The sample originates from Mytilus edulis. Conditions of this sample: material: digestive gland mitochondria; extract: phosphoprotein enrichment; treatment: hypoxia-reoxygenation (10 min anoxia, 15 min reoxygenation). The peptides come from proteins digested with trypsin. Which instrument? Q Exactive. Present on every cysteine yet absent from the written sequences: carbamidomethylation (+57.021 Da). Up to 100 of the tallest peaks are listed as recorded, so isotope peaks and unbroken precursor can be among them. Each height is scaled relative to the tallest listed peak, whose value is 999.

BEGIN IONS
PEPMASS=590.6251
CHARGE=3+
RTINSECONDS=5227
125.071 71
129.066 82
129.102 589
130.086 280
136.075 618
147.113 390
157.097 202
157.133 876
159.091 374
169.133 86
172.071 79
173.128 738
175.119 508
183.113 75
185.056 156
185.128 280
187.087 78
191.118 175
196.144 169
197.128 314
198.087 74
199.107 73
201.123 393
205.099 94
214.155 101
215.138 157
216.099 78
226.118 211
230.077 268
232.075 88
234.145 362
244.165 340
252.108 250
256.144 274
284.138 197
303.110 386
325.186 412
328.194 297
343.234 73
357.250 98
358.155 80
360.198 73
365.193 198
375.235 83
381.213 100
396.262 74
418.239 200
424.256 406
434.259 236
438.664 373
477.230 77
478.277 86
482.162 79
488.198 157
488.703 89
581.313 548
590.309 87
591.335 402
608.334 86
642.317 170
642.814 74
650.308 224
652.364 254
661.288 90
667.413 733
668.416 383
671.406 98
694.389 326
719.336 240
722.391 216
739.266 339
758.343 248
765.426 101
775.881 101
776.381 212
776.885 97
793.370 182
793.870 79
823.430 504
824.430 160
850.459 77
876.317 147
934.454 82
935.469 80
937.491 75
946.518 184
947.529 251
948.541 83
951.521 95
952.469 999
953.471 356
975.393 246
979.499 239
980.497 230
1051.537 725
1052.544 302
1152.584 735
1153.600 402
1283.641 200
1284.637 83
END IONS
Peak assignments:
y1 +R: 175.12
y3 +KD: 418.24
y4 +Y: 581.31
y5 +I: 694.39
y6 +E: 823.43
y7 +E: 952.47
y8 +V: 1051.54
y9 +T: 1152.58
y10 +M: 1283.64
y10^2+: 642.32
y13^2+ +MGN: 793.37
b2 +AI: 185.13
y7-H2O: 934.45
y12-NH3^2+: 719.34
a2: 157.13
MGN internal: 303.11
Imm-Y: 136.08
y10^2+ 13C: 642.81
y13^2+ 13C: 793.87
y6 13C: 824.43
y7 13C: 953.47
y8 13C: 1052.54
y10 13C: 1284.64
Peptide call: AIMGNMTVEEIYKDR 0.99
Chemical formula: C75H124N20O25S2 | Mass error: +2.6 ppm | Explained intensity: 36% | Cleavages seen: 10 of 14 | From protein: FLOT (MEDL_56872, A0A8S3UFP1) | Neutral mass: 1768.853 Da | Stretches of unproven order: A1-I2, M3-N5, K13-D14